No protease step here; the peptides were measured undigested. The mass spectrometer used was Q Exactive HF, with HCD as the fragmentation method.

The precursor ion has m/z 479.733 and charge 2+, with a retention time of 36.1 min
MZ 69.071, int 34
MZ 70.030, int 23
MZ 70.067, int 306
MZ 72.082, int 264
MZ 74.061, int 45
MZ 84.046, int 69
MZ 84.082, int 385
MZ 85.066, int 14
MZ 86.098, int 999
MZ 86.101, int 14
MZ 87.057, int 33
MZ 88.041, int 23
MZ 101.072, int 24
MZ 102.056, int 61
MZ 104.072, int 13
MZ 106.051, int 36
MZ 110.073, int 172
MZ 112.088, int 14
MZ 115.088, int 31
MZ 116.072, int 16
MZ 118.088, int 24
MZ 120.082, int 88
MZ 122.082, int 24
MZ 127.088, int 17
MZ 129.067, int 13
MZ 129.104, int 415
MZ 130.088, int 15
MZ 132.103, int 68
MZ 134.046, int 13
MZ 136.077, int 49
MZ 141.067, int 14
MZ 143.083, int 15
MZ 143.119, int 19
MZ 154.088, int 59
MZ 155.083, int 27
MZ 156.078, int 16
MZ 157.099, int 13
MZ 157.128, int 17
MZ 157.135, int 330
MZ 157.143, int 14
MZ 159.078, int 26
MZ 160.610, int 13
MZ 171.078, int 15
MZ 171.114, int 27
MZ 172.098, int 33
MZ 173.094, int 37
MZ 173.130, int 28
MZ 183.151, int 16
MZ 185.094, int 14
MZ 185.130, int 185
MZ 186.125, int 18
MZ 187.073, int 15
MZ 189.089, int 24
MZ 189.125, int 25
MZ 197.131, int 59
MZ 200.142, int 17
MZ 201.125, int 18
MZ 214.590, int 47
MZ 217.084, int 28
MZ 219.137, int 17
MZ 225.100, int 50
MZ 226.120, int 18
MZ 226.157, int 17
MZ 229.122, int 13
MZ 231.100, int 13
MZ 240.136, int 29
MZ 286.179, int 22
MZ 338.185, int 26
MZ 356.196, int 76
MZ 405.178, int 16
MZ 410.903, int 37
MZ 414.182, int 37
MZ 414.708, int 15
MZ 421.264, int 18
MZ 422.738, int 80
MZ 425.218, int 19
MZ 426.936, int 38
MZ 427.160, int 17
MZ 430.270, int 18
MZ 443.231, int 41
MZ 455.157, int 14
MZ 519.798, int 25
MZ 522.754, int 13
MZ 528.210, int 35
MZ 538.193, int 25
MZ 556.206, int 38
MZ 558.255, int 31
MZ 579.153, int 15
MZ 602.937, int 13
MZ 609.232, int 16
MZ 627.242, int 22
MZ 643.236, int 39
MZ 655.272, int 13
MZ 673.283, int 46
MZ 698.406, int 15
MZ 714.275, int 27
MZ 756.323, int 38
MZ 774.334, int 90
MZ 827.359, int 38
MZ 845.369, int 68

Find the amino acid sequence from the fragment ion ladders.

The precursor has m/z 479.733 and charge 2+, which gives a neutral mass of 957.451 Da.

The y-ion series, read from the C-terminus, with a start of 19.018 (water plus a proton):
y1 132.103: +113.085 = L/I
y2 219.137: +87.034 = S
y3 356.196: +137.059 = H
y4 443.231: +87.035 = S
y5 558.255: +115.024 = D
y6 673.283: +115.028 = D
y7 774.334: +101.051 = T
y8 845.369: +71.035 = A
The whole peptide (MH+) lies 113.09 above the last y ion, matching L/I

b ions: N-terminus first, starting mass one proton (1.007):
b2 185.130: +184.123 = a gap that may be A + L/I (this step gives no order)
b3 286.179: +101.049 = T
b 827.359: +541.180 = residues not identified by this step
The whole peptide (MH+ - H2O) lies 113.09 above the last b ion, matching L/I

Calculated mass 957.440 Da; matched peptide IATDDSHSL. These steps cannot tell L from I.

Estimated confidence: near certain
Assignments: imm(T) (74.061); imm(L/I) (86.098); imm(D) (88.041); imm(H) (110.073); y1 (132.103); internal AT-H2O (155.083); a2 (157.135); internal AT (173.094); b2 (185.130); internal TD-CO (189.089); y2-H2O (201.125); internal TD (217.084); y2 (219.137); internal SH (225.100); b3 (286.179); y3-H2O (338.185); y3 (356.196); b8-H2O²⁺ (405.178); b8²⁺ (414.182); y4-H2O (425.218); internal DSHS (427.160); y4 (443.231); internal DDSH (455.157); y5 (558.255); y6-H2O (655.272); y6 (673.283); y7-H2O (756.323); y7 (774.334); b8 (827.359); y8 (845.369)